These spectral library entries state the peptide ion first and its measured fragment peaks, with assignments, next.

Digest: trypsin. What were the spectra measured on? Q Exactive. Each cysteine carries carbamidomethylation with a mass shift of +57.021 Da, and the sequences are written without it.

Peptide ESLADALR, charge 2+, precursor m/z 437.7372
102.055|11 a1;115.087|9;116.071|3;120.081|28;120.609|2;
126.055|20;129.102|13;136.076|4;141.065|2;156.114|3;
157.134|16 internal LA-28;158.092|13 y1-17;159.076|3 internal AD-28;171.077|18;173.129|13;
175.119|58 y1;181.061|8;185.129|12 internal LA;186.086|2;187.073|8 internal AD;
189.087|14 a2;199.072|18 b2-18;212.632|2;217.082|8 b2;217.131|2;
224.930|2;258.108|8 internal ADA;259.505|3;266.151|9;271.177|5 y2-17;
271.206|2;273.400|2;288.203|5 y2;294.145|6;302.938|3;
305.162|4;312.157|5 b3-18;335.674|3;359.241|89 y3;374.216|3;
443.338|10;474.268|84 y4;490.247|5;507.269|17;527.287|3;
545.306|100 y5;620.350|5;658.389|27 y6;745.415|4 y7
Match confidence: almost certain

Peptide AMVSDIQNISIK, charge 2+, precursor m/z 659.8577
101.070|7 immonium Q;102.056|1;104.053|7 immonium M;110.072|4;120.081|5;
127.087|100;129.066|1;129.102|14 y1-18;130.086|9 y1-17;136.076|4;
141.102|2;143.118|1;147.113|15 y1;155.081|2;157.061|2;
157.097|2;157.134|4;169.097|3 internal VS-18;173.129|8 internal IS-28;175.091|88 a2;
175.117|7;177.087|1;183.114|3 internal IS-18;185.129|2;187.108|8 internal VS;
198.087|2;199.181|1;200.140|5 internal NI-28;201.124|10 internal IS;203.085|73 b2;
203.121|10 internal MV-28;225.100|2;226.082|4;226.118|1;228.135|10 internal NI;
229.119|2 internal DI;231.116|2 internal MV;242.150|9 internal IQ;243.110|12 internal QN;257.132|2;
260.197|3 y2;270.146|1;284.125|6 internal VSD-18;290.145|1;297.156|5 internal NIS-18;
298.139|1 internal SDI-18;302.136|6 internal VSD;311.173|3;315.167|2 internal NIS;315.193|3;
316.150|7 internal SDI;317.220|5;318.149|1 internal MVS;339.167|5;347.230|22 y3;
356.193|9 internal IQN;357.178|4 internal DIQ;368.153|1;387.225|2;407.203|1;
408.188|3;415.218|1 internal VSDI;425.215|3;426.202|5;444.207|5 internal SDIQ;
460.314|12 y4;469.278|2 internal IQNI;471.220|5 internal DIQN;496.204|1;538.298|4;
540.240|2;541.226|3;557.327|1 y5-17;558.253|11;574.360|17 y5;
577.253|2;583.356|2;584.305|1;640.290|1;652.413|2;
654.313|4;654.422|1;657.321|2;671.342|8;683.424|2;
684.409|2 y6-18;685.393|9 y6-17;702.419|14 y6;723.329|1;740.339|7;
770.403|1;815.500|14 y7;885.441|5;930.529|9 y8;999.537|1;
1017.563|36 y9;1019.559|3;1116.623|12 y10;1125.599|1;1301.381|1
Match confidence: almost certain

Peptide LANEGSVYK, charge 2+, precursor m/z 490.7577
102.055|12 immonium E;110.072|100;112.088|2;115.087|4;117.153|2;
120.081|24;129.102|64 y1-18;130.087|28 y1-17;136.076|22 immonium Y;138.067|2;
141.066|2;143.119|3;147.113|33 y1;157.134|44 a2;158.093|5;
169.061|3;173.129|13;175.120|14;181.109|3;183.150|11;
185.129|12 b2;186.089|2;187.145|3;198.125|2;199.073|3;
201.124|4;209.104|10;211.145|8;216.098|3;219.150|3;
226.083|5;226.119|5;235.121|16;240.134|5;243.134|3;
244.093|14;256.093|2;258.145|14;276.155|5;291.918|2;
292.167|6 y2-18;301.117|4 internal NEG;310.177|33 y2;330.193|11;353.111|3;
358.161|5;370.136|13;388.145|3 internal NEGS;409.251|4 y3;410.239|2;
444.118|2;455.214|26;469.203|3;502.278|3;504.273|4;
540.307|3;548.991|3;553.297|14 y5;568.301|3;574.262|12;
592.274|7;641.078|3;659.346|4;682.344|6 y6;732.324|5;
746.389|4;796.389|7 y7;816.396|5 b8-18;867.420|14 y8;1019.086|5
Match confidence: almost certain

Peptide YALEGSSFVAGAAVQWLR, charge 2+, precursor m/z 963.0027
101.071|16 immonium Q;101.356|6;103.149|7;106.546|7;112.059|27;
113.345|7;120.081|8 immonium F;129.102|7;136.076|61 immonium Y;153.712|7;
159.092|16 immonium W;169.134|7;175.119|16 y1;182.068|6;187.751|8;
196.389|7;207.113|40 a2;216.384|7;235.108|66 b2;348.193|8 b3;
448.231|7;456.047|6;518.198|7;558.248|10;602.340|11 y4;
607.268|9;629.309|9;701.403|12 y5;772.439|19 y6;900.495|50 y8;
971.540|100 y9;1070.604|41 y10;1217.664|22 y11;1304.701|37 y12;1448.758|58 y14;
1579.792|22;1914.965|17
Match confidence: almost certain

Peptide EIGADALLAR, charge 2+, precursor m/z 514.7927
101.072|18 internal GA-28;102.056|11 a1;110.072|12;115.087|4;116.071|5;
120.081|17;129.066|31 internal GA;129.103|15;130.087|9;136.076|27;
141.066|5;143.118|3 internal IG-28;147.113|14;155.082|4;157.134|7 internal AL-28;
158.093|8 y1-17;159.077|5 internal AD-28;169.134|4;170.118|9;171.113|2 internal IG;
173.093|3;173.128|2;175.120|38 y1;183.114|2;185.129|9 internal AL;
187.072|6 internal AD;187.108|3;187.144|6;197.129|55;199.181|4 internal LL-28;
201.124|4;215.140|86 a2;217.082|4;223.108|7;225.124|24 b2-18;
227.176|2 internal LL;229.131|8 y2-17;235.145|4;242.150|2 internal IGA;243.134|4 b2;
244.093|22 internal GAD;246.157|11 y2;251.103|2;252.110|1;254.151|6;
256.128|1;258.109|2 internal ADA;258.144|2;260.197|3;268.167|2;
270.110|1;272.161|1 a3;282.146|11 b3-18;287.135|4;295.151|2;
298.140|2;298.213|3 internal ALL;300.156|8 b3;310.177|4;312.162|2;
315.130|12 internal GADA;324.202|1;325.187|5;329.193|6;332.137|1;
334.141|2;342.216|8 y3-17;343.208|3;353.183|4 b4-18;357.177|1 internal IGAD;
359.242|24 y3;362.251|1;367.161|2;371.155|4;382.209|1;
383.194|2;400.220|2;403.215|1;413.242|1 internal DALL;428.214|5;
432.282|2;442.482|1;468.213|7 b5-18;472.325|22 y4;474.203|1;
483.178|1;539.248|2 b6-18;541.298|1;543.364|64 y5;606.301|2;
658.389|47 y6;663.320|3;680.322|6;692.361|3;729.430|9 y7;
751.414|2;768.436|2 y8-18;769.427|2 y8-17;786.449|100 y8;967.348|2
Match confidence: almost certain

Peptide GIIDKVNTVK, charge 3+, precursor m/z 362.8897
101.072|1;110.072|9;120.081|12;129.103|53 y1-18;130.087|21 y1-17;
136.076|10;143.119|100 a2;147.113|22 y1;171.113|7 b2;173.129|4 internal TV-28;
175.120|2;183.114|6 internal TV-18;183.149|4;187.108|2;187.144|1;
198.088|3;198.124|1;199.108|2;199.182|3;201.124|6 internal TV;
207.125|1;209.092|4;214.120|3 internal VN;223.108|6;226.119|8;
227.103|2;228.172|1 y2-18;229.119|4 internal ID;235.120|6;244.130|7 internal DK;
246.182|6 y2;251.047|3;253.093|1;260.198|2;269.162|2;
297.158|7 internal VNT-18;297.191|1;313.261|1;315.167|7 internal VNT;325.188|5;
326.170|1;336.131|1;343.199|3 internal DKV;347.230|3 y3;396.225|3;
425.252|2;426.241|3;431.189|4;443.253|3;444.244|3 y4-17;
456.282|2 internal IDKV;461.215|1;461.272|11 y4;499.300|4;514.338|2;
524.320|1;525.311|2;540.284|3;541.273|2;542.335|4 y5-18;
543.265|2;558.287|3;560.342|17 y5;639.350|2;640.339|1;
657.360|2;671.393|5;688.439|17 y6;785.459|1 y7-18;786.447|3;
803.463|25 y7;916.550|2 y8
Match confidence: almost certain